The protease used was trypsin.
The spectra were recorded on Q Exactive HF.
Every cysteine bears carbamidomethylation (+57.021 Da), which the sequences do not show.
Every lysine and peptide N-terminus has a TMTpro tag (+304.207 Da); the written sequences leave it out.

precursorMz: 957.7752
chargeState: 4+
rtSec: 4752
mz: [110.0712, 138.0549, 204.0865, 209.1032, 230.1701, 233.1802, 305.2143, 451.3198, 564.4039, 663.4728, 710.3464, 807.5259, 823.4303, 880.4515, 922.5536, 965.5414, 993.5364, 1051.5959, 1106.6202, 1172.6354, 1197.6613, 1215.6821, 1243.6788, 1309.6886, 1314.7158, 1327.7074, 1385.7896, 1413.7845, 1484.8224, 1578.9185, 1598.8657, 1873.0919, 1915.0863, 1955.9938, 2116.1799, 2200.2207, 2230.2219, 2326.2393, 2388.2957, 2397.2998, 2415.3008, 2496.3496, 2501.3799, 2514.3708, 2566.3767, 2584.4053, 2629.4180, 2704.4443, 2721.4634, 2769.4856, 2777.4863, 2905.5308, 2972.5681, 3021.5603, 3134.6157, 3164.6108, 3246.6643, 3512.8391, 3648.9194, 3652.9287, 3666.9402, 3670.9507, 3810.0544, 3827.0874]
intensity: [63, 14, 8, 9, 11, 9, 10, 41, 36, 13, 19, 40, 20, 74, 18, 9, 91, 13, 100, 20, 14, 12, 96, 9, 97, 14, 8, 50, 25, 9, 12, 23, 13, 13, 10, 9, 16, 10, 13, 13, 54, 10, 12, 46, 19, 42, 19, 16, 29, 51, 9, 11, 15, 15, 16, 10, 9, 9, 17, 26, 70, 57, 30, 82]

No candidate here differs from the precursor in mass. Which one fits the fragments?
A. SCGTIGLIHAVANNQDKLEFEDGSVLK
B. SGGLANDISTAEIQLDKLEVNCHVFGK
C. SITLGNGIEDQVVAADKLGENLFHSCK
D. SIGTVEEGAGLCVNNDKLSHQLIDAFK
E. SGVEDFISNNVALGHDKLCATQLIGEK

Option A: SCGTIGLIHAVANNQDKLEFEDGSVLK. Matching the b and y ions to the spectrum gives 28 for A, 2 for B, 1 for C, 1 for D and 1 for E.

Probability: 99%
Peak assignments:
- immonium H, 110.0712
- HA internal, 209.1032
- tag ion, 305.2143
- y(1), 451.3198
- y(2), 564.4039
- y(3), 663.4728
- b(4), 710.3464
- y(5), 807.5259
- b(5), 823.4303
- b(6), 880.4515
- y(6), 922.5536
- a(7), 965.5414
- b(7), 993.5364
- y(7), 1051.5959
- b(8), 1106.6202
- y(15)^2, 1172.6354
- a(9), 1215.6821
- b(9), 1243.6788
- y(9)-H2O, 1309.6886
- b(10), 1314.7158
- y(9), 1327.7074
- a(11), 1385.7896
- b(11), 1413.7845
- b(12), 1484.8224
- b(13), 1598.8657
- y(11), 1873.0919
- b(16), 1955.9938
- y(13), 2116.1799
- y(14), 2230.2219
- y(15)-H2O, 2326.2393
- b(17), 2388.2957
- y(16)-H2O, 2397.2998
- y(16), 2415.3008
- y(17)-H2O, 2496.3496
- b(18), 2501.3799
- y(17), 2514.3708
- y(19)-H2O, 2704.4443
- b(20), 2777.4863
- b(22), 3021.5603
- b(25)-H2O, 3246.6643